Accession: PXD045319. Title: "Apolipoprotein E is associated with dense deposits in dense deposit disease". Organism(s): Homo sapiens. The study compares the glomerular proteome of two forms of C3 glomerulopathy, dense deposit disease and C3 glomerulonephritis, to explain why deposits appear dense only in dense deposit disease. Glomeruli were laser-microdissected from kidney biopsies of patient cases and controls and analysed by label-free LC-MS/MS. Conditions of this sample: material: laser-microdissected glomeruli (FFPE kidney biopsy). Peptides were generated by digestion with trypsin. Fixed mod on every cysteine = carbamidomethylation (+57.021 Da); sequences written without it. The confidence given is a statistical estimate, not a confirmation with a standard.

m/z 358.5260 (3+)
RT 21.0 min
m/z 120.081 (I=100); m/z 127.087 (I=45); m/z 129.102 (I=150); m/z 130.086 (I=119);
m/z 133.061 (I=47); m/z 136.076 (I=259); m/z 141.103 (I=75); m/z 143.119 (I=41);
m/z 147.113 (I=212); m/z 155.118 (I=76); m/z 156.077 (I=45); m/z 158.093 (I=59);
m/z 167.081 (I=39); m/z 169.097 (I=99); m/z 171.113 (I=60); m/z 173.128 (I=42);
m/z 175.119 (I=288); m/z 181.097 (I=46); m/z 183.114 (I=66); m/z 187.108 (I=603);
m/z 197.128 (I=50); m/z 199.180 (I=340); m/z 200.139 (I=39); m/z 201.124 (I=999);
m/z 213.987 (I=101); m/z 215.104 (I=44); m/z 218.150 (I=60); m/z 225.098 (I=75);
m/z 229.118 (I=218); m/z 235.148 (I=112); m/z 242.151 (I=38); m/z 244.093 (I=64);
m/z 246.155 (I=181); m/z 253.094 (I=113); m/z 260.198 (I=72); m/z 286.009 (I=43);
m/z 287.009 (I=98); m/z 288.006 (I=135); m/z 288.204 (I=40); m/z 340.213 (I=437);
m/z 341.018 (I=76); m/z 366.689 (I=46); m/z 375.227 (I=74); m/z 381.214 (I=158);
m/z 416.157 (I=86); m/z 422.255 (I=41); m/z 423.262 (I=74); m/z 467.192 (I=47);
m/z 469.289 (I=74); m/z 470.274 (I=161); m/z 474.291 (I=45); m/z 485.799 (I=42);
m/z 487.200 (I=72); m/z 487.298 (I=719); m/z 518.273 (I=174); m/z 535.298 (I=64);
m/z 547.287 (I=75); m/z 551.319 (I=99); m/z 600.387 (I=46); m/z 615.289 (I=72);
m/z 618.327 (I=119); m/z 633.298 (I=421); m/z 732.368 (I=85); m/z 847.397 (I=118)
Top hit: LIDVN[+0.9840]HYAK - confident
Modifications: deamidation on N5
Chemical formula: C49H76N12O15
Theoretical neutral mass: 1072.5553 Da
Mass error: +0.8 ppm
Intensity explained: 39%
Protein's organism: Homo sapiens
Measured neutral mass: 1072.556 Da
Assignments:
| m/z | ion |
|---|---|
| 147.113 | y1 |
| 218.150 | y2 |
| 381.214 | y3 |
| 518.273 | y4 |
| 633.298 | y5 |
| 732.368 | y6 |
| 366.689 | y6^2 |
| 847.397 | y7 |
| 129.102 | y1-18 |
| 130.086 | y1-17 |
| 200.139 | y2-18 |
| 201.124 | y2-17 |
| 423.262 | b4-18 |
| 199.180 | a2 |
| 416.157 | internal N[+0.9840]HY |
| 467.192 | internal DVN[+0.9840]H |
| 136.076 | immonium Y |